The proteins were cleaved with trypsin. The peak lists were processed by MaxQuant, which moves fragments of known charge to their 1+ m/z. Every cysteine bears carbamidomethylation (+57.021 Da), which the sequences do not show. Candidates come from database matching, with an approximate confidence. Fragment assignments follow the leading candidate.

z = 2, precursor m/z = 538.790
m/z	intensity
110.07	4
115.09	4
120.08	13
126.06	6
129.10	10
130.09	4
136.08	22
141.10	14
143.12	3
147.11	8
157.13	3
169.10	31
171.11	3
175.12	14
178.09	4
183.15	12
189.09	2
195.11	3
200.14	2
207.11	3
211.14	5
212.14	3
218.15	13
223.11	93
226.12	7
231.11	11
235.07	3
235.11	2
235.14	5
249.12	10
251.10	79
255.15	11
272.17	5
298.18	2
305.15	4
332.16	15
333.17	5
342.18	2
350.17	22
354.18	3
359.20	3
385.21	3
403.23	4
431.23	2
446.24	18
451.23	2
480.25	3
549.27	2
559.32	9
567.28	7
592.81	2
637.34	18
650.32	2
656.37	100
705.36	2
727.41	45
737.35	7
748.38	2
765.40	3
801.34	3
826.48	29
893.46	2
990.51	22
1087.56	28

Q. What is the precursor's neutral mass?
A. Subtract 1.00728 from the m/z and multiply the result by 2: 1075.565 Da.

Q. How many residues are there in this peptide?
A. Peptide length = 10 residues.

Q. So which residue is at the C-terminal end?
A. R (arginine).

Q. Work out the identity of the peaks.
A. y1 +R = 175.12 | y2 +P = 272.17 | y3 +S = 359.20 | y4 +S = 446.24 | y5 +I = 559.32 | y6 +P = 656.37 | y7 +A = 727.41 | y8 +V = 826.48 | b2 +SY = 251.10 | b3 +V = 350.17 | y2-NH3 = 255.15 | y3-NH3 = 342.18 | b3-H2O = 332.16 | a2 = 223.11 | internal AP-CO = 141.10 | internal VA-CO = 143.12 | internal AP = 169.10 | internal VA = 171.11 | internal PI-CO = 183.15 | internal PI = 211.14 | internal PIS = 298.18 | internal PISS = 385.21 | internal YVAP = 431.23 | imm Y = 136.08

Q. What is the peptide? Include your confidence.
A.
#1 SYVAPISSPR, probability 0.99

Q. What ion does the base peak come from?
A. That's y6 at m/z 656.37, in other words the last 6 residues (PISSPR), charge 1+.

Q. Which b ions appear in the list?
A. b2 and b3.